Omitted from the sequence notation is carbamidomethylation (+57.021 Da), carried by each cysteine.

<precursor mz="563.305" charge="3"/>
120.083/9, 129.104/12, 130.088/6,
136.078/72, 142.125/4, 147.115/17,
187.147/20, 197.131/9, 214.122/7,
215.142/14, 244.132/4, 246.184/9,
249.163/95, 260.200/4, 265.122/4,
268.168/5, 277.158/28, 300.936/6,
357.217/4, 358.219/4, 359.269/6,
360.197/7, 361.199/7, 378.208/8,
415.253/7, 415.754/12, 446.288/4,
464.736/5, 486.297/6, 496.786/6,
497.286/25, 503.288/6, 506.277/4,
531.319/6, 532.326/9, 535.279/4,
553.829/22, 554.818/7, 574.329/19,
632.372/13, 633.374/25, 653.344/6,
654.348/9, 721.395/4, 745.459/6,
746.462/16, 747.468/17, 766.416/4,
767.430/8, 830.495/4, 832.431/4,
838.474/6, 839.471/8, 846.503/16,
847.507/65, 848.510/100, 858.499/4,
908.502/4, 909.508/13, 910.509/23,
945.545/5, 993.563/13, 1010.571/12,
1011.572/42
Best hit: VNLKDTAN[-17.0265]QFADQLK
Est. probability: 0.20
Also possible: VNLKDTANQ[-17.0265]FADQLK (0.10); other (0.70)
The doubt is over which residue is modified.
Measured neutral mass: 1686.893 Da
Assigned peaks (top candidate):
mz,ion
120.083,imm(F)
129.104,y1-H2O
130.088,y1-NH3
147.115,y1
214.122,b2
260.200,y2
277.158,b5-NH3²⁺
361.199,y6²⁺
464.736,y8-H2O²⁺
503.288,y4
574.329,y5
654.348,b6-NH3
721.395,y6
832.431,y7-NH3

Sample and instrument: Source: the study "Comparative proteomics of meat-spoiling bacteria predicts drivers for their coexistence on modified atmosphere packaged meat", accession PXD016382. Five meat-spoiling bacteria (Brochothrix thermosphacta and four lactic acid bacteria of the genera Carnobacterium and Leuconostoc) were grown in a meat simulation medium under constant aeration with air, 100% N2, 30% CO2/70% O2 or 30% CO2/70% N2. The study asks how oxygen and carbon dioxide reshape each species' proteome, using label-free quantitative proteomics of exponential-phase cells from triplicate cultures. The protein sample was treated with trypsin for digestion. The measurements used Q Exactive HF-X as the mass spectrometer and HCD for fragmentation.